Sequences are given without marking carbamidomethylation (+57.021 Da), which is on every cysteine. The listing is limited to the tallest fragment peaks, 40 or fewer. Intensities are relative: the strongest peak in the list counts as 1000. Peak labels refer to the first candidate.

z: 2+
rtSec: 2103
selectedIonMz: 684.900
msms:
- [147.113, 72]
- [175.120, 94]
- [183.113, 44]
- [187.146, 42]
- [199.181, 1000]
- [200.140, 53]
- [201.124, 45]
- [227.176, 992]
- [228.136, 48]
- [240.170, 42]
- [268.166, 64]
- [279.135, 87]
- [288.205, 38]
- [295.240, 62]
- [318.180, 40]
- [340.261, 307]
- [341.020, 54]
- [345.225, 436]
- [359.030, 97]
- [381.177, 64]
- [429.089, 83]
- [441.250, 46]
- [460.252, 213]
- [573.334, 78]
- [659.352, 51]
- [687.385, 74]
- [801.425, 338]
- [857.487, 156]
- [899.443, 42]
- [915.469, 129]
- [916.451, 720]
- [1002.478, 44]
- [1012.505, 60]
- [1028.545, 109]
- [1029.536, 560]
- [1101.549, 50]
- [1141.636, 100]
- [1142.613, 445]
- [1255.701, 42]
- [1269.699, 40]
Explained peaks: 175.120 is y1 | 199.181 is a2 | 200.140 is NL-CO internal | 227.176 is b2 | 228.136 is NL internal | 288.205 is y2 | 340.261 is b3 | 345.225 is y3 | 460.252 is y4 | 573.334 is y5 | 687.385 is y6 | 801.425 is y7 | 916.451 is y8 | 1012.505 is y9-NH3 | 1029.536 is y9 | 1142.613 is y10 | 1255.701 is y11
Call: LLLIDNNLN(deam)GIR - 99%
Formula: C60H105N17O19 | Calculated mass: 1367.7773 Da | Share of listed intensity explained: 78% | Backbone bonds with an ion: 11 of 11 | Measured neutral mass: 1367.785 Da | Order taken from the database: none

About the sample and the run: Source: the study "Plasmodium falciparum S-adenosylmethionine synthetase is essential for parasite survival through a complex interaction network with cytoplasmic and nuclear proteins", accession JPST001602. Sample details: organism: Plasmodium falciparum; strain: NF54; extract: streptavidin pull-down of biotinylated proteins; method: nanoLC-MS/MS Orbitrap Exploris 480 DDA positive mode. The digesting enzyme was trypsin. For these spectra the fragmentation method was HCD.